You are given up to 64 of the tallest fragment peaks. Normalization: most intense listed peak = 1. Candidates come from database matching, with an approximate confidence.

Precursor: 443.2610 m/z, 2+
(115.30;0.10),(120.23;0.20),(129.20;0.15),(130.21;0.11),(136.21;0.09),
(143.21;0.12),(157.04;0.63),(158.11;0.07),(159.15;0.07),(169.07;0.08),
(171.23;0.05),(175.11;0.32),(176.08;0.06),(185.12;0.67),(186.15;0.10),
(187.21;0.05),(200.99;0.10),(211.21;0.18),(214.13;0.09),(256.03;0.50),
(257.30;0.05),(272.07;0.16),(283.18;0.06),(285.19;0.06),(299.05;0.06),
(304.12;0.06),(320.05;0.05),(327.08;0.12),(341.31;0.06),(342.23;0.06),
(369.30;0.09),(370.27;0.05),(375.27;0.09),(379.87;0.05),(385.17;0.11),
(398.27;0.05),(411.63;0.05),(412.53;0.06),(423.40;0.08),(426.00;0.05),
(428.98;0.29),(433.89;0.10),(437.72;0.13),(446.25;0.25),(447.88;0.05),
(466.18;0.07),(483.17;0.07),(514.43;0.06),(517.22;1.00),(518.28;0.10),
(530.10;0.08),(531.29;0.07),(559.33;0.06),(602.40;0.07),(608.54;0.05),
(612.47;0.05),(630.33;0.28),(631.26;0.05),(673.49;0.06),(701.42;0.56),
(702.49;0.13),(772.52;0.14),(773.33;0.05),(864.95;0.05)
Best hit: LAAIAAAER
ID confidence: high, 99%
PTMs: none
Elemental formula: C38H68N12O12
Theoretical neutral mass: 884.5080 Da
Error: -0.6 ppm
Cleavages seen: 8 of 8
Protein: Uncharacterized protein (KEC54_23360, A0AAX3WEH6)
Position in protein: 70-78
Neutral mass: 884.507 Da
Stretches of unproven order: none
Fragment annotation: 157.04 [a2]; 175.11 [y1]; 185.12 [b2]; 256.03 [b3]; 304.12 [y2]; 369.30 [b4]; 375.27 [y3]; 446.25 [y4]; 517.22 [y5]; 518.28 [y5 M+1]; 630.33 [y6]; 631.26 [y6 M+1]; 701.42 [y7]; 702.49 [y7 M+1]; 772.52 [y8]; 773.33 [y8 M+1]

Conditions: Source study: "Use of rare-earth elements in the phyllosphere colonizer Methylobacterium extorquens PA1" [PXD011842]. The sample derives from Methylorubrum extorquens PA1. Conditions of this sample: strain: PA1; material: bacterial cells. Proteolytic enzyme: trypsin. Acquisition: HCD on Orbitrap Fusion. Low-resolution MS/MS; allow 0.5 m/z on fragment masses.